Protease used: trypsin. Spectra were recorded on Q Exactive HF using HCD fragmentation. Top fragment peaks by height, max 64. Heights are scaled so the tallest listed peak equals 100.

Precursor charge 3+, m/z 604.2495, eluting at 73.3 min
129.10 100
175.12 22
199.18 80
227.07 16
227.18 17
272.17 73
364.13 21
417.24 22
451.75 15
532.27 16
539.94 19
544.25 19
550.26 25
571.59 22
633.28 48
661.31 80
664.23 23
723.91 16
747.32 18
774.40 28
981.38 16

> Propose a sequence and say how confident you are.
* [+42.0106]-S[+79.9663]DHQDGM[+15.9949]KLEDIER 99%

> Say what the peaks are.
175.12  y1
417.24  y3
532.27  y4
661.31  y5
774.40  y6
451.75  y7++
227.07  b2-H3PO4
364.13  b3-H3PO4
664.23  b6-H3PO4
571.59  prec-H3PO4+++